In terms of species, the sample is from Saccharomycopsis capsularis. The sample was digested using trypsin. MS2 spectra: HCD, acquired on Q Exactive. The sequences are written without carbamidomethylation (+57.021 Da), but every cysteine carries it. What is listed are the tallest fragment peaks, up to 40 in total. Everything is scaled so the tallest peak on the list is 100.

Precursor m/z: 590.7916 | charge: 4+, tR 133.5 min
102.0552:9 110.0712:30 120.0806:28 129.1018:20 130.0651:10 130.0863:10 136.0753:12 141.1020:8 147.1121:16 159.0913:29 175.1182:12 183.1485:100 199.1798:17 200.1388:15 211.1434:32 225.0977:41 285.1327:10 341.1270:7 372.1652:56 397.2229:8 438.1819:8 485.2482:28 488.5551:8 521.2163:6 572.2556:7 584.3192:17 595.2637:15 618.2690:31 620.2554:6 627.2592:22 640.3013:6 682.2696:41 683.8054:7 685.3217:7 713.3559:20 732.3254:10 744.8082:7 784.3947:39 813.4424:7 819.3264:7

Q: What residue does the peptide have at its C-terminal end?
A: K, lysine.

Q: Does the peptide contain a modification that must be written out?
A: Yep: oxidation on M16.

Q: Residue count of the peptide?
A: 19 residues.

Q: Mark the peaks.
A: 183.1485 = internal LP-CO | 372.1652 = b3 | 225.0977 = b2 | 682.2696 = y5 | 784.3947 = b7 | 211.1434 = internal LP | 618.2690 = y5-CH4SO | 110.0712 = immonium H | 159.0913 = immonium W | 120.0806 = immonium F | 485.2482 = b4 | 627.2592 = y9++ | 713.3559 = b6 | 129.1018 = y1-H2O | 584.3192 = b5 | 147.1121 = y1 | 595.2637 = y9-CH4SO++ | 130.0863 = y1-NH3 | 732.3254 = y11++ | 285.1327 = internal HF | 102.0552 = immonium E | 438.1819 = y3 | 397.2229 = internal PIW | 488.5551 = y11+++ | 572.2556 = internal WTFH | 819.3264 = y6 | 683.8054 = y10++ | 521.2163 = y4-CH4SO

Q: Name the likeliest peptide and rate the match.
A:
1. SHFIVEALPIWTFHPM[Oxidation]CMK [probable]
2. SHFIVEALPIWTFHPMCM[Oxidation]K [outside chance]

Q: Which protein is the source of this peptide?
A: Methylsterol monooxygenase (DASC09_033290, A0AAV5QMX2, Saccharomycopsis crataegensis), residues 122 to 140.

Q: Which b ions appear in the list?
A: b2, b3, b4, b5, b6 and b7.

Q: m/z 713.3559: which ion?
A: Peak at m/z 713.3559, assigned b6: the first 6 residues (SHFIVE), charge 1+.

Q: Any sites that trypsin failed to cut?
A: None were missed.